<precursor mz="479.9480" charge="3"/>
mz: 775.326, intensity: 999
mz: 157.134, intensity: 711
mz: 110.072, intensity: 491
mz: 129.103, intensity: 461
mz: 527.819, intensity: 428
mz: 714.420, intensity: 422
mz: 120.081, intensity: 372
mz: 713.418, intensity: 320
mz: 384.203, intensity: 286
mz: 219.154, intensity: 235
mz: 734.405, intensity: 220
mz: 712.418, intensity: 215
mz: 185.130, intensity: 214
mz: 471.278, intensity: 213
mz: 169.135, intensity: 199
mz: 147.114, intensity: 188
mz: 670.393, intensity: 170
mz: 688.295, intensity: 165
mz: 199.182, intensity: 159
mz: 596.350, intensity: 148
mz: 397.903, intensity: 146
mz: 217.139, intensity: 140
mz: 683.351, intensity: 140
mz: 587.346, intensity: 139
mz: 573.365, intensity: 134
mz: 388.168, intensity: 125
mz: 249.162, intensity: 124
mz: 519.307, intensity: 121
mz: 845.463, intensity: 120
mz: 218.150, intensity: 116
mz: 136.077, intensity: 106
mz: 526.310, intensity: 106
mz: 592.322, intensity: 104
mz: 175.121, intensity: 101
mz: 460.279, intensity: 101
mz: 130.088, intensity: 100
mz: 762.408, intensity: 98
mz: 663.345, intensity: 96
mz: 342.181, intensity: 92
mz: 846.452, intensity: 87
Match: FVHPAANKIEIAK
Chance of being right: 99%
Modified residues: none | Elemental formula: C67H108N18O17 | Mass error: +5.7 ppm | Bond coverage: 6 of 12 | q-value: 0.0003 | Source protein: Large ribosomal subunit protein uL23 (rplW, A0A4P6HMM8) | Position in protein: 29-41 | Measured neutral mass: 1436.822 Da | Cleavage: one end was not made by the enzyme | Order not shown by the fragments: F1-V2, P4-K8, E10-I11
Explained peaks:
mz,ion
147.114,y1+
218.150,y2+
460.279,y4+
573.365,y5+
527.819,y10++
596.350,y11++
397.903,y11+++
384.203,b3+
129.103,y1-H2O+
130.088,y1-NH3+
519.307,y10-NH3++
587.346,y11-H2O++
219.154,a2+
110.072,Imm-H
120.081,Imm-F

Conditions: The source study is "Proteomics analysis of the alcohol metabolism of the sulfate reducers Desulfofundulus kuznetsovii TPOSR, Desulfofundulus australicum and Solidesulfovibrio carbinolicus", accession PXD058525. Sample details: material: cells; genotype: wild type; treatment: electron donor: ethanol; dose: 20 mM; medium: sulfate basal medium with cobalt and vitamin B12; time: mid-exponential phase. Proteolysis: trypsin. Run on Orbitrap Exploris 480, fragmented with HCD.